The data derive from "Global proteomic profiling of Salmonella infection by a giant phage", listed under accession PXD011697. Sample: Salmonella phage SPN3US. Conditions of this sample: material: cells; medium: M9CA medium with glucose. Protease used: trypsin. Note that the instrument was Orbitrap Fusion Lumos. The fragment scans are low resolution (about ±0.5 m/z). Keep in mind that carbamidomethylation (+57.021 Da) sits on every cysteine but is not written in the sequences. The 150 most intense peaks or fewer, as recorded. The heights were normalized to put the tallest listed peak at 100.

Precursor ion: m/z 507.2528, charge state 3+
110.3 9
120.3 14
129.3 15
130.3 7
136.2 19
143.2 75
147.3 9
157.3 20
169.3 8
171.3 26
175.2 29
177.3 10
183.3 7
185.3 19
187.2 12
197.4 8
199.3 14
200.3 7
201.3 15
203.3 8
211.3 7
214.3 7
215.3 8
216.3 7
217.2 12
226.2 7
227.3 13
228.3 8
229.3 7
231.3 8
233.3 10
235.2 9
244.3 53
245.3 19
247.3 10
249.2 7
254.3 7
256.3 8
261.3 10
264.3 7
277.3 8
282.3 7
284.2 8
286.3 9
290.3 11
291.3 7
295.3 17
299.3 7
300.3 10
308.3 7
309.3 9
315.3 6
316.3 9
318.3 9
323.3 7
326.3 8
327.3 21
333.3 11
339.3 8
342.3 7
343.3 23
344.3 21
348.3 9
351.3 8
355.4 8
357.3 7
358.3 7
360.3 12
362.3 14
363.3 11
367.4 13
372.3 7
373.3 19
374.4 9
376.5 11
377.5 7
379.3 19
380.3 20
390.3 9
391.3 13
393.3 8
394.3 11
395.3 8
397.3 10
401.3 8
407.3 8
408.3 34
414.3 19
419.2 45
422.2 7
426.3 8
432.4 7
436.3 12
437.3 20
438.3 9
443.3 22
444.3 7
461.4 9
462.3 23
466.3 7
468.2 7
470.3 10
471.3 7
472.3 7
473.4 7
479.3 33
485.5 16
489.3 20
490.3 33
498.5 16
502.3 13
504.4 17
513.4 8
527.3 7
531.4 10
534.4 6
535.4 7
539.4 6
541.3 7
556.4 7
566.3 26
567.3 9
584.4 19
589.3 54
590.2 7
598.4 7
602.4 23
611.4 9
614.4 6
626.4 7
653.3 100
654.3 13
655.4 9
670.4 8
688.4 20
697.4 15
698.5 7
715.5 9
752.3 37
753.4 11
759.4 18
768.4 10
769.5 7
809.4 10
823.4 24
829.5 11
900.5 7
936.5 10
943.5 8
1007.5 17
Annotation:
| m/z | ion |
|---|---|
| 175.2 | y1+ |
| 290.3 | y2+ |
| 437.3 | y3+ |
| 566.3 | y4+ |
| 653.3 | y5+ |
| 752.3 | y6+ |
| 823.4 | y7+ |
| 936.5 | y8+ |
| 1007.5 | y9+ |
| 504.4 | y9++ |
| 171.3 | b2+ |
| 286.3 | b3+ |
| 414.3 | b4+ |
| 513.4 | b5+ |
| 584.4 | b6+ |
| 697.4 | b7+ |
| 768.4 | b8+ |
| 419.2 | y3-H2O+ |
| 143.2 | a2+ |
| 567.3 | y4+ M+1 |
| 654.3 | y5+ M+1 |
| 698.5 | b7+ M+1 |
| 753.4 | y6+ M+1 |
Top candidate: GIDQVALAVSEM[Oxidation]DR [99%]
Modified residues: oxidation on M12
Formula: C62H106N18O24S
Theoretical neutral mass: 1518.7348 Da
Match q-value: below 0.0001
Observed mass: 1518.737 Da
Order not fixed by the main ion series: G1-I2